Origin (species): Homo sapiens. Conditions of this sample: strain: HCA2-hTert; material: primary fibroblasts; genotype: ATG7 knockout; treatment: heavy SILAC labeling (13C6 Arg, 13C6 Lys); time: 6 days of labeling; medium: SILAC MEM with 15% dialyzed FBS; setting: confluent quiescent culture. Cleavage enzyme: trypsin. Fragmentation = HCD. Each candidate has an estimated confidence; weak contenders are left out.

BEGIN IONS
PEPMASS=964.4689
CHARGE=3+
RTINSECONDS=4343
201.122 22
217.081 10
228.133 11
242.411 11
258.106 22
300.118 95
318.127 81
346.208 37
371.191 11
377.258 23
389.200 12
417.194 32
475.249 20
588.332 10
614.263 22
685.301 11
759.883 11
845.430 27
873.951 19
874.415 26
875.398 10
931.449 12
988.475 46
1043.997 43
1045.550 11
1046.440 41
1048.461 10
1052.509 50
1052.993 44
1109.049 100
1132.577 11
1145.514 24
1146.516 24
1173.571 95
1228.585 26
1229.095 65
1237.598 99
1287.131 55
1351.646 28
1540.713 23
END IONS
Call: TSEVQELQNDLDRETSSLQELEAQK via the M+1 peak
Confidence in the match: 0.90
Modifications: none | Calculated mass: 2889.3840 Da | Share of listed intensity explained: 80% | Protein match: Epidermal growth factor receptor substrate 15-like 1 (EPS15L1, Q9UBC2) | Observed mass: 2890.385 Da (M+1 peak) | Stretches of unproven order: T1-S2, L11-D12, R13-T15, S17-L18, Q19-E20, A23-K25
Fragment matches: 201.122 = internal-SL, 217.081 = internal-SE, 228.133 = internal-VQ, 258.106 = internal-QE, 300.118 = b3-H2O+, 318.127 = b3+, 346.208 = y3+, 371.191 = internal-QEL, 389.200 = a4+, 417.194 = b4+, 475.249 = y4+, 588.332 = y5+, 759.883 = y13++, 845.430 = y7+, 873.951 = y15++, 931.449 = y16++, 988.475 = y17++, 1043.997 = y18-NH3++, 1045.550 = y9+, 1052.509 = y18++, 1109.049 = y19++, 1132.577 = y10+, 1173.571 = y20++, 1228.585 = y21-H2O++, 1229.095 = y21-NH3++, 1237.598 = y21++, 1287.131 = y22++, 1351.646 = y23++